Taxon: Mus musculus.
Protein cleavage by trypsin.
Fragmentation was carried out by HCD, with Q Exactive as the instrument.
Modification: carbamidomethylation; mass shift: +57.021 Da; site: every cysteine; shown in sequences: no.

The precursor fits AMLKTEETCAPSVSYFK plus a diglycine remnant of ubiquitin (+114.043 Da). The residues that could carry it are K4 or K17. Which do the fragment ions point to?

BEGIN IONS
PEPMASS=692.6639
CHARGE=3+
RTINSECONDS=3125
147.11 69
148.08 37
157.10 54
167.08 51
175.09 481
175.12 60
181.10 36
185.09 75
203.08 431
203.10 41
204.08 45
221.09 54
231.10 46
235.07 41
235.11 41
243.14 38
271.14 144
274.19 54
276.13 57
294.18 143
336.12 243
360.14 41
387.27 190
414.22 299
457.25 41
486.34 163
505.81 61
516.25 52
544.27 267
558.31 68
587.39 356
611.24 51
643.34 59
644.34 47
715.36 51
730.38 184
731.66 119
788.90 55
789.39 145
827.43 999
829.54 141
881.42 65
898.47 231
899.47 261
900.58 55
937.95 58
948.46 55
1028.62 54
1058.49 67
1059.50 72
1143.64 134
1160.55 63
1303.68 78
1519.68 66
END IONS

The site is K4: AMLK(+114.04)TEETCAPSVSYFK. A modification at K4 accounts for y7++ at 414.22, y4+ at 544.27 and y7+ at 827.43, whereas one at K17 does not.

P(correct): 99%
Matched peaks: 147.11: y1+, 294.18: y2+, 457.25: y3+, 544.27: y4+, 643.34: y5+, 730.38: y6+, 827.43: y7+, 414.22: y7++, 898.47: y8+, 1058.49: y9+, 203.08: b2+, 558.31: b4+, 271.14: b4-NH3++, 175.09: a2+, 157.10: internal PS-CO, 167.08: internal PS-H2O, 185.09: internal PS, 203.10: internal TE-CO, 231.10: internal TE, 360.14: internal TEE, 1059.50: y9+ 13C